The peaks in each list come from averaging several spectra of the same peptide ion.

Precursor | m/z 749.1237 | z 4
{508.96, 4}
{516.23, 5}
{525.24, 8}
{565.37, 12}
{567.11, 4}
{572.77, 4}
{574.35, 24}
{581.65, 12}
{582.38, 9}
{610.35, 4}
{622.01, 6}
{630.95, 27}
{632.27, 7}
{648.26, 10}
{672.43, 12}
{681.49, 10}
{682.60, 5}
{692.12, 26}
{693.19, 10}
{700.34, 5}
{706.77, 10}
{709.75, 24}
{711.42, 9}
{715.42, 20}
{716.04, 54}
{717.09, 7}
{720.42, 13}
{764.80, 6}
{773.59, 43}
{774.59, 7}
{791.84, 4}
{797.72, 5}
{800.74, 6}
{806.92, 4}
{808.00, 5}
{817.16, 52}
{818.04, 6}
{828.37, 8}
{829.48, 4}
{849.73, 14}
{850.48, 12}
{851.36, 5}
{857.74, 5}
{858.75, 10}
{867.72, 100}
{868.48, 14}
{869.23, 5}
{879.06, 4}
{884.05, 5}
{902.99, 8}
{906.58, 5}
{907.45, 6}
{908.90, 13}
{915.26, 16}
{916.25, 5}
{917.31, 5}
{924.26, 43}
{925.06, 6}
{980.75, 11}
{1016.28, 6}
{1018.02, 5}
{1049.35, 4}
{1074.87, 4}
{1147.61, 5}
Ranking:
* LRPSNS[Phospho]DPSLLTSYSNIHALQETLTR, possible
* LRPS[Phospho]NSDPSLLTSYSNIHALQETLTR, unlikely
Peak identities, assuming the first:
525.24: b10-H3PO4++
574.35: b10++
630.95: b11++
648.26: y11++ or y17-H2O+++
681.49: b12++
692.12: y12++
773.59: y13++
817.16: y14++
867.72: y15++
908.90: y24+++
924.26: y16++
980.75: y17++
1147.61: b10

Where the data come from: The analysed material came from Plasmodium falciparum. Ions fragmented via CID. Low-resolution MS/MS; allow 0.5 m/z on fragment masses.